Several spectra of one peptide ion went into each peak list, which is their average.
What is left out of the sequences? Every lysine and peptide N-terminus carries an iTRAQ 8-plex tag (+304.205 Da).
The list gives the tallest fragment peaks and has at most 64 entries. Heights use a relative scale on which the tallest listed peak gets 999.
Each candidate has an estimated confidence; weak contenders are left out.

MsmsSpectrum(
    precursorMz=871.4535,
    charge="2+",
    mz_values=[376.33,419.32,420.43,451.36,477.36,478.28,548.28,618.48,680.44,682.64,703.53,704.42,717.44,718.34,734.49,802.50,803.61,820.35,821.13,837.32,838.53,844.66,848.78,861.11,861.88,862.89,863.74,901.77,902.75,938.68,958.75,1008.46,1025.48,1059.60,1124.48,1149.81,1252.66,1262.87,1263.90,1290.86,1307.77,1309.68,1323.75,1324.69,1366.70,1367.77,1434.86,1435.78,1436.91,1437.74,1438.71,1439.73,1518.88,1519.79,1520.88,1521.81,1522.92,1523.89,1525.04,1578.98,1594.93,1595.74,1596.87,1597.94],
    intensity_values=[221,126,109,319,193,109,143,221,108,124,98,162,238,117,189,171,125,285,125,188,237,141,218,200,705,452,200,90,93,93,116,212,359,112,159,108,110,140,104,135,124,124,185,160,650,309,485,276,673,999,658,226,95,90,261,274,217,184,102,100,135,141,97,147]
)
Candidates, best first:
1. AGGQVYQWEIMR [firm]
PTMs: only the fixed ones; Calculated monoisotopic mass: 1740.8924 Da; Explained intensity: 30%; Protein match: Leucine--tRNA ligase, cytoplasmic (At1g09620, F4I116); Organism: Arabidopsis thaliana; Order not shown by the fragments: Y6-Q7, M11-R12
Ion assignments:
m/z 419.32: y3
m/z 548.28: y4
m/z 734.49: y5
m/z 1025.48: y7
m/z 1124.48: y8
m/z 1252.66: y9
m/z 1309.68: y10
m/z 1366.70: y11
m/z 376.33: b1
m/z 618.48: b4
m/z 717.44: b5
m/z 1323.75: b9
m/z 1436.91: b10
m/z 1008.46: b7 or y7-NH3
m/z 718.34: b5 M+1
m/z 1324.69: b9 M+1
m/z 1367.77: y11 M+1

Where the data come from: The sample is from Arabidopsis thaliana. Dissociation method: CID. Fragment masses are of low resolution, good to about 0.5 m/z.